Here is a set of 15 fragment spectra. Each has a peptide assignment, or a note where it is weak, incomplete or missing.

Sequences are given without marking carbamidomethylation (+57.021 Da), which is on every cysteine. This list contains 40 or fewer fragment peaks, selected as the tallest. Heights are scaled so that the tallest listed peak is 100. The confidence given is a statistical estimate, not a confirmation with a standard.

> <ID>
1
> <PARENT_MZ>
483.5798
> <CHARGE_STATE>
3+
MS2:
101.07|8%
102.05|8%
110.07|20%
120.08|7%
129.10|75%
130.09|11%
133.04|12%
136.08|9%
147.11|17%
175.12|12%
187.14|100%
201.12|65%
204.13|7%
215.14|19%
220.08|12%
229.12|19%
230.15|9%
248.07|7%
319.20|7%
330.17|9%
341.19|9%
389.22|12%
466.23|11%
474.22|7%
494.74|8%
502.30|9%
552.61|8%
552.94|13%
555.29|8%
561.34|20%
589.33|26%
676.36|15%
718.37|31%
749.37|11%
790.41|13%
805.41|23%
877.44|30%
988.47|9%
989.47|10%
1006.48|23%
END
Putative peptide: TLDIESNN(deam)NKTAK
Match confidence: highly likely
Could also be: none found
Fragment assignments:
m/z 187.14: a2
m/z 129.10: y1-H2O
m/z 201.12: y2-NH3
m/z 877.44: y8
m/z 1006.48: y9
m/z 561.34: y5
m/z 215.14: b2
m/z 229.12: int(LD)
m/z 147.11: y1
m/z 676.36: y6
m/z 790.41: y7
m/z 130.09: y1-NH3
m/z 989.47: y9-H2O isotope
m/z 330.17: b3
m/z 230.15: int(KT)
m/z 988.47: y9-H2O
m/z 494.74: y9-H2O^2
m/z 102.05: immonium E
m/z 319.20: y3

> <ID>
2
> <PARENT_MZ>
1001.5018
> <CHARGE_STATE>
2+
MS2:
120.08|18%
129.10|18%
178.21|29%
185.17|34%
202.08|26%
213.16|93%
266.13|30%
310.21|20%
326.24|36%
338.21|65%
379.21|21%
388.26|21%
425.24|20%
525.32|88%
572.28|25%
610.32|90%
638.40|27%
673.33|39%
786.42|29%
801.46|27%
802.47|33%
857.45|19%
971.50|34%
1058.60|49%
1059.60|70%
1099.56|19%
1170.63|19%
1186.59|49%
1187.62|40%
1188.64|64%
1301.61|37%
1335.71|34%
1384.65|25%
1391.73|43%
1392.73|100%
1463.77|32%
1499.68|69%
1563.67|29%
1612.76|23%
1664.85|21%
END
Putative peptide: VLLIDM(ox)DSQNALTSYFR
Match confidence: almost certain
Could also be: none found
Fragment assignments:
m/z 213.16: b2
m/z 1499.68: y13-CH4SO
m/z 1186.59: y10
m/z 673.33: y5
m/z 1301.61: y11
m/z 326.24: b3
m/z 971.50: y8
m/z 185.17: a2
m/z 786.42: y6
m/z 1563.67: y13
m/z 1384.65: y12-CH4SO
m/z 572.28: y4
m/z 1612.76: y14-CH4SO
m/z 857.45: y7
m/z 1099.56: y9
m/z 120.08: immonium F

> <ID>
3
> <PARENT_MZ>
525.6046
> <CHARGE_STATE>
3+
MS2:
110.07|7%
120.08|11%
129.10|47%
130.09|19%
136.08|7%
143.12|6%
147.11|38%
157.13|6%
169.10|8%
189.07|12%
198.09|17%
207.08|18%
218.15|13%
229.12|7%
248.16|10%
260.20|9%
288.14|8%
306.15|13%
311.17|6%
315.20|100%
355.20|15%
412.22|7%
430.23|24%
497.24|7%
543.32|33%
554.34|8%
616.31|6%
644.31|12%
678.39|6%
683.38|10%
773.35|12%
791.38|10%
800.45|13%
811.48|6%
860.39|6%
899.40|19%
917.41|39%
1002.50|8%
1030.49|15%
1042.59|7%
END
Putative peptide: none found

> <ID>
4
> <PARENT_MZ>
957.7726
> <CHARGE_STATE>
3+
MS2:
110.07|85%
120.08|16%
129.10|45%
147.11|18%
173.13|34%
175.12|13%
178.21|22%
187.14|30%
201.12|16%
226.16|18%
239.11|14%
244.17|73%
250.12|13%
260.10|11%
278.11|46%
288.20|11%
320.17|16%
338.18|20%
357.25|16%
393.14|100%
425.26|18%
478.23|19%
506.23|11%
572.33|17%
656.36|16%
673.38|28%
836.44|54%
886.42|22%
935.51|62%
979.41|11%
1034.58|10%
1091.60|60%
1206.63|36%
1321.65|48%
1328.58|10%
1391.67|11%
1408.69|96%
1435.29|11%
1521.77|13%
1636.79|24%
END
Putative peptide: YRPGLAKS(ph)W(ox)DIS(ph)DDGVVYTFHLR
Match confidence: highly likely
Could also be: Y(ph)RPGLAKS(ph)W(ox)DISDDGVVYTFHLR (less likely)
The fragments leave the site open.
Fragment assignments (top candidate):
m/z 110.07: immonium H
m/z 935.51: y7
m/z 1091.60: y9
m/z 836.44: y6
m/z 1321.65: y11
m/z 1206.63: y10
m/z 673.38: y5
m/z 425.26: y3
m/z 572.33: y4
m/z 320.17: b2
m/z 120.08: immonium F
m/z 175.12: y1
m/z 288.20: y2
m/z 1034.58: y8

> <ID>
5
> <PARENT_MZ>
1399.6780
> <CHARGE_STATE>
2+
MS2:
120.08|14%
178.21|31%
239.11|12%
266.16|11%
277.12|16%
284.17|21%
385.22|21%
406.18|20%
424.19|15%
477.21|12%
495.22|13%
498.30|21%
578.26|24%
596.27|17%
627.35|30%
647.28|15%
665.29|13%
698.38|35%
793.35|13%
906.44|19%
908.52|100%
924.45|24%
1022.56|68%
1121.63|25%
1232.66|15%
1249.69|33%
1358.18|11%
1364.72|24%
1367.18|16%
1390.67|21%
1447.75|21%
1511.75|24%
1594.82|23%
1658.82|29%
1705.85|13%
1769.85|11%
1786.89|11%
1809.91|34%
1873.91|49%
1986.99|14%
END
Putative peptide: EFFATSQLSQFM(ox)DQVNPLAELTHK isolated at M+1
Match confidence: almost certain
Could also be: none found
Fragment assignments:
m/z 908.52: y8
m/z 1022.56: y9
m/z 1873.91: y16
m/z 698.38: y6
m/z 1809.91: y16-CH4SO
m/z 1249.69: y11
m/z 627.35: y5
m/z 1658.82: y14
m/z 1121.63: y10
m/z 1511.75: y13
m/z 924.45: b8
m/z 1364.72: y12
m/z 578.26: b5-H2O
m/z 1594.82: y14-CH4SO
m/z 1390.67: parent-NH3^2
m/z 284.17: y2
m/z 498.30: y4
m/z 1447.75: y13-CH4SO
m/z 385.22: y3
m/z 406.18: b3-H2O
m/z 906.44: b8-H2O
m/z 596.27: b5
m/z 277.12: b2
m/z 1367.18: parent-CH4SO^2
m/z 1232.66: y11-NH3
m/z 424.19: b3
m/z 1986.99: y17
m/z 120.08: immonium F
m/z 495.22: b4
m/z 793.35: b7-H2O
m/z 665.29: b6-H2O
m/z 477.21: b4-H2O
m/z 239.11: int(TH)
m/z 1769.85: y15-NH3
m/z 1786.89: y15
m/z 266.16: y2-H2O

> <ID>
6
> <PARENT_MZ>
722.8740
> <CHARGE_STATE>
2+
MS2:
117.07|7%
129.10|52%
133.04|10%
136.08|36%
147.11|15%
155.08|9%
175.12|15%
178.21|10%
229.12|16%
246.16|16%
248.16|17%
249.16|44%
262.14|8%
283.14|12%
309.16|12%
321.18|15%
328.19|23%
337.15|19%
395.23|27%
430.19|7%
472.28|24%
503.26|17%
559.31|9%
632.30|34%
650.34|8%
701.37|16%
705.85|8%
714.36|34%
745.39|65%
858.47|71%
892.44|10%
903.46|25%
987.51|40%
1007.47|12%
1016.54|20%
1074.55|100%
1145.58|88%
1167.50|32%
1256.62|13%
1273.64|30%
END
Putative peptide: unidentified

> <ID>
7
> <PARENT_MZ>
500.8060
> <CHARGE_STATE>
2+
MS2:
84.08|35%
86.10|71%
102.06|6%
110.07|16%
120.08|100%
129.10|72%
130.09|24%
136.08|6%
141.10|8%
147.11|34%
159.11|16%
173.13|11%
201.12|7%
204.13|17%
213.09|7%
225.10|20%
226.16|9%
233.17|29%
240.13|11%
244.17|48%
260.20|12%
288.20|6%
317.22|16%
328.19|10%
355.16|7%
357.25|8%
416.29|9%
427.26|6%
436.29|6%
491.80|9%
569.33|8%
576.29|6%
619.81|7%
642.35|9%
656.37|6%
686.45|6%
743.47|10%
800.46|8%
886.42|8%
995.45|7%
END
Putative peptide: KILDN(deam)GVLK
Match confidence: almost certain
Could also be: none found
Fragment assignments:
m/z 129.10: y1-H2O
m/z 86.10: immonium L/I
m/z 84.08: immonium K-NH3
m/z 147.11: y1
m/z 130.09: y1-NH3
m/z 260.20: y2
m/z 491.80: parent-H2O^2
m/z 642.35: b6
m/z 416.29: y4

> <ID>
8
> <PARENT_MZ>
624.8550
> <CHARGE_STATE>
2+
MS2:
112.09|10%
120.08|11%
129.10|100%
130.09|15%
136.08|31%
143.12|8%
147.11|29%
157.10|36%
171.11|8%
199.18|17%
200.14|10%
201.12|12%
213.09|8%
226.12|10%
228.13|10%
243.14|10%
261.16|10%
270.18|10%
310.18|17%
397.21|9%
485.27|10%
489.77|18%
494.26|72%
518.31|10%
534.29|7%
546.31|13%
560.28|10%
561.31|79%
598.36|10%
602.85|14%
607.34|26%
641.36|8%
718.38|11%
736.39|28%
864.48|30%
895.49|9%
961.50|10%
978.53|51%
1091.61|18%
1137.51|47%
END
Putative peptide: (ac)-IINKELPSYK isolated at M+2
Match confidence: highly likely
Could also be: none found
Fragment assignments:
m/z 129.10: y1-H2O
m/z 494.26: y4
m/z 978.53: y8
m/z 136.08: immonium Y
m/z 864.48: y7
m/z 147.11: y1
m/z 736.39: y6
m/z 607.34: y5
m/z 1091.61: y9
m/z 489.77: y8^2
m/z 310.18: y2
m/z 130.09: y1-NH3
m/z 546.31: y9^2
m/z 718.38: y6-H2O
m/z 243.14: int(NK)
m/z 961.50: y8-NH3
m/z 200.14: int(IN-CO)
m/z 485.27: int(INKE)
m/z 228.13: int(IN)
m/z 397.21: y3

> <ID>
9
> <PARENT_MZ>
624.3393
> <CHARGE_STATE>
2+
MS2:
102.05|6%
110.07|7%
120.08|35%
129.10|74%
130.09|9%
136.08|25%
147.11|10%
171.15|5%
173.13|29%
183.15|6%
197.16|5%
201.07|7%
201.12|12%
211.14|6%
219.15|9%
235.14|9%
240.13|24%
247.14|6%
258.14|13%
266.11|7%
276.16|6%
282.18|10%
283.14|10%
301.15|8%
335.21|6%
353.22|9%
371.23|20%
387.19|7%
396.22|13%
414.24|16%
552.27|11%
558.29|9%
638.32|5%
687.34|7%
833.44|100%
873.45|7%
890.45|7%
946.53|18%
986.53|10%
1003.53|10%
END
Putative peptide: (ac)-EKLPLAFEEK isolated at M+2
Match confidence: highly likely
Could also be: none found
Fragment assignments:
m/z 833.44: y7
m/z 129.10: y1-H2O
m/z 120.08: immonium F
m/z 946.53: y8
m/z 258.14: y2-H2O
m/z 552.27: y4
m/z 282.18: int(PLA)
m/z 147.11: y1
m/z 130.09: y1-NH3
m/z 558.29: int(PLAFE)
m/z 387.19: y3-H2O
m/z 687.34: int(PLAFEE)
m/z 102.05: immonium E
m/z 276.16: y2

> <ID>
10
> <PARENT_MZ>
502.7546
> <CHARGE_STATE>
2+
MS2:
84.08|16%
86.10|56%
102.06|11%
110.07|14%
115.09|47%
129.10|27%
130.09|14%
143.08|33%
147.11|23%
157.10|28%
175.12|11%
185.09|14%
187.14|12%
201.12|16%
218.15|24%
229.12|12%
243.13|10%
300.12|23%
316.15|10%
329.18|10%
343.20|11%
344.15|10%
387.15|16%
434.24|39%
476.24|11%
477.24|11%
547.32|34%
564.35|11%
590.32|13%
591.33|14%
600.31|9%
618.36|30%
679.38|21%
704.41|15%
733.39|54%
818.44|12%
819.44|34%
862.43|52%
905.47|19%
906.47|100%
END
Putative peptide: (ac)-VEDALSATR isolated at M+1
Match confidence: highly likely
Could also be: none found
Fragment assignments:
m/z 86.10: immonium L/I
m/z 733.39: y7
m/z 862.43: y8
m/z 434.24: y4
m/z 547.32: y5
m/z 618.36: y6
m/z 175.12: y1
m/z 343.20: int(ALSA)
m/z 102.06: immonium E
m/z 243.13: a2

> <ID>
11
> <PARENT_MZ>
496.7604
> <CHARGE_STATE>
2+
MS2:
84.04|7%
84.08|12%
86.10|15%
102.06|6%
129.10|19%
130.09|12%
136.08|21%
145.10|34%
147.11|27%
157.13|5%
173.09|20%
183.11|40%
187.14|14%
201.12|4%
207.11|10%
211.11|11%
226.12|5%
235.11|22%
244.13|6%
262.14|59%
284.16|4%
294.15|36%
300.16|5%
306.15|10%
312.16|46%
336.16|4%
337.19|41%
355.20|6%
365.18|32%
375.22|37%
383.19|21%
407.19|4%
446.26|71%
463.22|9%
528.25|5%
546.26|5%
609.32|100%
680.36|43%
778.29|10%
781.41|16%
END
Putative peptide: (pyro)-EVTAYALDK isolated at M+1
Match confidence: almost certain
Could also be: none found
Fragment assignments:
m/z 609.32: y5
m/z 446.26: y4
m/z 262.14: y2
m/z 312.16: b3
m/z 680.36: y6
m/z 183.11: a2
m/z 375.22: y3
m/z 294.15: b3-H2O
m/z 145.10: int(TA-CO)
m/z 365.18: b4-H2O
m/z 147.11: y1
m/z 235.11: int(AY)
m/z 383.19: b4
m/z 136.08: immonium Y
m/z 173.09: int(TA)
m/z 129.10: y1-H2O
m/z 781.41: y7
m/z 86.10: immonium L/I
m/z 84.08: immonium K-NH3
m/z 130.09: y1-NH3
m/z 211.11: b2
m/z 207.11: int(AY-CO)
m/z 306.15: int(AYA)
m/z 463.22: int(YALD)
m/z 84.04: a1
m/z 244.13: y2-H2O
m/z 102.06: immonium E
m/z 355.20: a4
m/z 300.16: int(ALD)
m/z 546.26: b5
m/z 528.25: b5-H2O
m/z 336.16: int(TAY)
m/z 407.19: int(TAYA)
m/z 201.12: int(VT)
m/z 284.16: a3

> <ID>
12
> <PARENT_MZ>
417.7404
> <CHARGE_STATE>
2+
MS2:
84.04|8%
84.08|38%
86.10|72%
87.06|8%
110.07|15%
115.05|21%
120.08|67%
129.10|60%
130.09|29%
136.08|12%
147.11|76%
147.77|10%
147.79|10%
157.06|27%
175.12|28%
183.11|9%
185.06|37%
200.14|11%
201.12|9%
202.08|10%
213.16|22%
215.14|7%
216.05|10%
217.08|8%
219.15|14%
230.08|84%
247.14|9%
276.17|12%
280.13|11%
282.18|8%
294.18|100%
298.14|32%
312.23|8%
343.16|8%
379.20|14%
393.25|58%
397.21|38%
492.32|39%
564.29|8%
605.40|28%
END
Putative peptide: NN(deam)LVVFK
Match confidence: more likely than not
Could also be: N(deam)NLVVFK (less likely)
The fragments leave the site open.
Fragment assignments (top candidate):
m/z 294.18: y2
m/z 230.08: b2
m/z 147.11: y1
m/z 86.10: immonium L/I
m/z 120.08: immonium F
m/z 129.10: y1-H2O
m/z 393.25: y3
m/z 492.32: y4
m/z 84.08: immonium K-NH3
m/z 130.09: y1-NH3
m/z 605.40: y5
m/z 213.16: int(LV)
m/z 219.15: int(VF-CO)
m/z 276.17: y2-H2O
m/z 202.08: a2
m/z 247.14: int(VF)
m/z 312.23: int(LVV)
m/z 87.06: a1
m/z 343.16: b3

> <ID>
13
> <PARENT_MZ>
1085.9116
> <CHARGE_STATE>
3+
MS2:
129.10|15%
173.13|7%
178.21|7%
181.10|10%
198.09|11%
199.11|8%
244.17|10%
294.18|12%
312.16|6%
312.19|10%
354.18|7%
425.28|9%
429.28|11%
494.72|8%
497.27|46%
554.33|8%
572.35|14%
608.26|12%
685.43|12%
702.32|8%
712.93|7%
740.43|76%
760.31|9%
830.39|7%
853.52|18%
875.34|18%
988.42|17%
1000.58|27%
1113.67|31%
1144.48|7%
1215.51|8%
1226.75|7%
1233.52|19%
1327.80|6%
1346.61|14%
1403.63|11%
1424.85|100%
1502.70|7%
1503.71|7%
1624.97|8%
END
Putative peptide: unidentified

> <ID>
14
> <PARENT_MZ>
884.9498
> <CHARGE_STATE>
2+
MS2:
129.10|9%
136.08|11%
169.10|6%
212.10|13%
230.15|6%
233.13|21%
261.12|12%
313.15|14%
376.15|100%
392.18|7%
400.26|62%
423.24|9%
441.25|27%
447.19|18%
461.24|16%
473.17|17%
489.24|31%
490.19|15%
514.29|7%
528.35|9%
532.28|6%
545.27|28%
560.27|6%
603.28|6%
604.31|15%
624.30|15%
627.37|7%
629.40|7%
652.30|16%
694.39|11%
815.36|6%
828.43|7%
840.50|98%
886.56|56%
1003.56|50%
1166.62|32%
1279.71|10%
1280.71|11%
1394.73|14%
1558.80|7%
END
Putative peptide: (ac)-APYDLYYPNTKPGVK isolated at M+1
Match confidence: almost certain
Could also be: none found
Fragment assignments:
m/z 376.15: int(PYD)
m/z 840.50: y8
m/z 400.26: y4
m/z 1003.56: y9
m/z 1166.62: y10
m/z 489.24: int(PYDL)
m/z 441.25: int(PNTK)
m/z 652.30: int(PYDLY)
m/z 313.15: int(PNT)
m/z 1394.73: y12
m/z 1280.71: y11 isotope
m/z 136.08: immonium Y
m/z 1279.71: y11
m/z 528.35: y5
m/z 129.10: y1-H2O
m/z 392.18: int(YDL)
m/z 629.40: y6
m/z 815.36: int(PYDLYY)

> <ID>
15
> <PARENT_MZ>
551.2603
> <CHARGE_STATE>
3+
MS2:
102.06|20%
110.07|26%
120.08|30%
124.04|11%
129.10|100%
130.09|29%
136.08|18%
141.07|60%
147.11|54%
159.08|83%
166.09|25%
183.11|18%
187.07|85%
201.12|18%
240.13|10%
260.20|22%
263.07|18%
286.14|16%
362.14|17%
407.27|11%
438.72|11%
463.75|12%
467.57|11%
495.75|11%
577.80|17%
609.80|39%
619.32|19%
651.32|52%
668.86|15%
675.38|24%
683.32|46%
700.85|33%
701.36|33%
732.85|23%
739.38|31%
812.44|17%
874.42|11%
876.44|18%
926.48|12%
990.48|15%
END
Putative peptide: GEVM(ox)DLNHGQM(ox)FLK isolated at M+1
Match confidence: almost certain
Could also be: none found
Fragment assignments:
m/z 129.10: y1-H2O
m/z 187.07: b2
m/z 159.08: a2
m/z 147.11: y1
m/z 651.32: y11-CH4SO^2
m/z 683.32: y11^2
m/z 609.80: y10^2
m/z 701.36: y12-CH4SO^2 isotope
m/z 700.85: y12-CH4SO^2
m/z 739.38: y6
m/z 120.08: immonium F
m/z 130.09: y1-NH3
m/z 110.07: immonium H
m/z 675.38: y6-CH4SO
m/z 732.85: y12^2
m/z 260.20: y2
m/z 102.06: immonium E
m/z 263.07: int(M(ox)D)
m/z 876.44: y7
m/z 577.80: y10-CH4SO^2
m/z 362.14: int(VM(ox)D)
m/z 812.44: y7-CH4SO
m/z 286.14: b3
m/z 990.48: y8
m/z 926.48: y8-CH4SO
m/z 463.75: y8-CH4SO^2
m/z 438.72: y7^2
m/z 407.27: y3
m/z 495.75: y8^2

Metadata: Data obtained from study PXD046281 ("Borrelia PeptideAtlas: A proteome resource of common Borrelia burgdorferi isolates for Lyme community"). Sample organism: Borreliella burgdorferi. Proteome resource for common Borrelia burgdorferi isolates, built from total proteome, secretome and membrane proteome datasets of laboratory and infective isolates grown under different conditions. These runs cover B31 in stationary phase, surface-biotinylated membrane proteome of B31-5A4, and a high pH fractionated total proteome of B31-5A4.